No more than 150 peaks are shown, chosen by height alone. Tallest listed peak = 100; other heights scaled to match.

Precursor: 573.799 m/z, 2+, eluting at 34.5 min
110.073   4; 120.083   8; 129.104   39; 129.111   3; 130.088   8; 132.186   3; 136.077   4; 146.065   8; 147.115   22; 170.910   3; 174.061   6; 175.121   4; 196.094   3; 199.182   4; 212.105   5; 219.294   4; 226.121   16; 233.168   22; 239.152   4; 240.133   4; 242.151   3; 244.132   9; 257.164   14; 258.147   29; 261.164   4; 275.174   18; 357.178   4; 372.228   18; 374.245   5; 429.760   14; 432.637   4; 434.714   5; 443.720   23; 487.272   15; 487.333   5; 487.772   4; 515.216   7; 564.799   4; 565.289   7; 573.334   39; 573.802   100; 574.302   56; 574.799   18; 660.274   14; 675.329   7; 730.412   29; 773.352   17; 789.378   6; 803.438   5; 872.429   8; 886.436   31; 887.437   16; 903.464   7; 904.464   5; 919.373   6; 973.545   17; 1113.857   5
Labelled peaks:
147.115: y1 +K
275.174: y2 +Q
372.228: y3 +P
675.329: y6 +TSD
789.378: y7 +N
886.436: y8 +P
443.720: y8 2+
261.164: b2 +LF
872.429: b8
129.104: y1-H2O
130.088: y1-NH3
257.164: y2-H2O
258.147: y2-NH3
434.714: y8-H2O 2+
233.168: a2
564.799: parent-H2O 2+
565.289: parent-NH3 2+
573.802: parent 2+
212.105: int. PN
226.121: int. PQ
515.216: int. PNTSD
120.083: F immonium
574.302: parent 2+ iso1
574.799: parent 2+ iso2
887.437: y8 iso1
Best hit: LFPNTSDPQK (99%)
PTMs: none
Molecular formula: C51H79N13O17
Matched intensity: 66%
Protein match: Mucin-15 (MUC15, Q8N387)
Protein positions: 222-231
Organism: Homo sapiens
Neutral mass: 1145.583 Da
Order taken from the database: L1-F2, T5-D7

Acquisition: Species sampled: Homo sapiens. Digestion enzyme: trypsin. Dissociation method: HCD.